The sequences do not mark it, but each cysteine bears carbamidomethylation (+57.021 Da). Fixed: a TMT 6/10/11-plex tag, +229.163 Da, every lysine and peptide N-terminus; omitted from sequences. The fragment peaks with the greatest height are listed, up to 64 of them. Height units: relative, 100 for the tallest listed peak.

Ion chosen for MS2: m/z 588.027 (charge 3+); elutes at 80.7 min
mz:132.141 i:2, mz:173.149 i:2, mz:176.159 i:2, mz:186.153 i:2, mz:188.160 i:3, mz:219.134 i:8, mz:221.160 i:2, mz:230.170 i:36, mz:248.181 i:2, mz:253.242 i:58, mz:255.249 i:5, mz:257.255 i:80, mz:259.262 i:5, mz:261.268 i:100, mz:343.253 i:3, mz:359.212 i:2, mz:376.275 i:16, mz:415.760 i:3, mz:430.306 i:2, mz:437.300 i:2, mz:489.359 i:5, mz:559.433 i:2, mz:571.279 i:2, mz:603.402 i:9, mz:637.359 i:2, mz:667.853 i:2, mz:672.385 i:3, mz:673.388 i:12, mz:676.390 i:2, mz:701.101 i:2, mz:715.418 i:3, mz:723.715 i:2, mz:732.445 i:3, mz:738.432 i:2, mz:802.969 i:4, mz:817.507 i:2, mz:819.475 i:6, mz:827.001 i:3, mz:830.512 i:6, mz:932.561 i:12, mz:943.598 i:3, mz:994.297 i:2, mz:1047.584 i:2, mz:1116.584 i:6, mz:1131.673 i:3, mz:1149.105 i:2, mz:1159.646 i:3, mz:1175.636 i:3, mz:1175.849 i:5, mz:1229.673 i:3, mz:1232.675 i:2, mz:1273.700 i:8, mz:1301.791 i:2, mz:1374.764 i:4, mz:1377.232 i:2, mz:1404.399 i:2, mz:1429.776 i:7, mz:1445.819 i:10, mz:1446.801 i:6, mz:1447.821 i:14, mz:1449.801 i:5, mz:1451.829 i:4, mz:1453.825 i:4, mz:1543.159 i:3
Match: KQDLSENIK
Confidence: very high, 99%
Modified residues: only the fixed ones
Formula: C69[13C]12H139N16[15N]3O23
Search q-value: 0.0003
From protein: Uncharacterized protein (MGAL_10B046198, A0A8B6DUF4)
Residues: 158-166
Species: Mytilus galloprovincialis
Measured neutral mass: 1761.059 Da
Order not shown by the fragments: none
Fragment annotation:
376.275 y(1) +K
489.359 y(2) +I
603.402 y(3) +N
732.445 y(4) +E
819.475 y(5) +S
932.561 y(6) +L
1047.584 y(7) +D
1175.636 y(8) +Q
830.512 b(3) +KQD
415.760 b(3)²⁺
943.598 b(4) +L
637.359 b(7)²⁺ +SEN
715.418 y(4)-NH3
559.433 a(1)
230.170 tag ion

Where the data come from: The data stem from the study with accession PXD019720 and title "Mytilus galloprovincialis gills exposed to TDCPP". The material is from Mytilus galloprovincialis. Experimental condition: run type: fraction series; material: gills; mixed conditions: control, solvent control (acetone) and TDCPP 10 µg/L at 7 and 28 days; extract: high pH reversed-phase peptide fraction; fraction: fraction 5. The sample was digested using trypsin. Spectra were acquired on LTQ Orbitrap Elite.